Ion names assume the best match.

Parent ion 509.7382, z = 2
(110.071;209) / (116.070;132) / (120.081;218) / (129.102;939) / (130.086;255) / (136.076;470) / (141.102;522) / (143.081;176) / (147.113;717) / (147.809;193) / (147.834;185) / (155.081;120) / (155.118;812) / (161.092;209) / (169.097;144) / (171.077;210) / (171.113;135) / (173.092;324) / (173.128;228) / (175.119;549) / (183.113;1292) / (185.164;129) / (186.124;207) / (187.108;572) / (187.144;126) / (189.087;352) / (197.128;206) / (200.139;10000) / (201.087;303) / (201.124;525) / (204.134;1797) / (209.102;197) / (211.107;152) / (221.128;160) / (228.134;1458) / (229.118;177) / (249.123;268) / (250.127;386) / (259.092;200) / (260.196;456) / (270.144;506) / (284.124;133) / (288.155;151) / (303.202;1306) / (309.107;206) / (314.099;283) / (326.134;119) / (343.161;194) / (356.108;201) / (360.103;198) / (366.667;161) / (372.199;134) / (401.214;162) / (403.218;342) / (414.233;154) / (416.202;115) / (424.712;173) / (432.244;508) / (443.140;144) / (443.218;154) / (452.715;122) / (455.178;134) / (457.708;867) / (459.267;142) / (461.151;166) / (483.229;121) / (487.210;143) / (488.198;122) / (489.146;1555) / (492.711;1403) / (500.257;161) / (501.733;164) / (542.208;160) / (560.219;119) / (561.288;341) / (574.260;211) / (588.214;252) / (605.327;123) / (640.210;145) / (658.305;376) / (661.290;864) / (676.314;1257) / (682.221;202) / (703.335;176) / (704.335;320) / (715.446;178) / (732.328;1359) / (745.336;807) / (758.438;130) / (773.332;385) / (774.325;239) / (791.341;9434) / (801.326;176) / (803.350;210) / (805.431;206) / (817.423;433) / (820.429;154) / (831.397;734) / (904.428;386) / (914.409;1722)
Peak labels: 147.11 = y1, 204.13 = y2, 303.20 = y3, 432.24 = y4, 561.29 = y5, 676.31 = y6, 791.34 = y7, 904.43 = y8, 452.72 = y8(2+), 228.13 = b2, 343.16 = b3, 129.10 = y1-H2O, 130.09 = y1-NH3, 186.12 = y2-H2O, 187.11 = y2-NH3, 414.23 = y4-H2O, 658.31 = y6-H2O, 773.33 = y7-H2O, 211.11 = b2-NH3, 326.13 = b3-NH3, 200.14 = a2, 201.12 = internal-ID-CO, 229.12 = internal-ID, 259.09 = internal-EE, 360.10 = internal-DS[+27.9949]E, 489.15 = internal-DS[+27.9949]EE
Top candidate: NIDS[+27.9949]EEVGK (strong, 90%)
Modifications: formylation on S4
Chemical formula: C41H67N11O19
Monoisotopic mass: 1017.4615 Da
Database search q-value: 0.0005
Source protein: Collagen alpha-3(VI) chain (COL6A3, P12111)
Protein positions: 1780-1788
Protein's organism: Homo sapiens
Measured neutral mass: 1017.462 Da

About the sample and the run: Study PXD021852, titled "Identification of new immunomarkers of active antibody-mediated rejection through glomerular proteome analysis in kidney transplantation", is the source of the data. organism=Homo sapiens. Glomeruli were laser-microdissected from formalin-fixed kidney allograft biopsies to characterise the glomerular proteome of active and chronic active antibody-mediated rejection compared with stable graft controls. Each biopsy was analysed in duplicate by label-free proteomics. Sample details: material: laser-microdissected glomeruli from FFPE kidney allograft biopsy. Protein digestion was performed with trypsin. MS instrument: Orbitrap Fusion Lumos.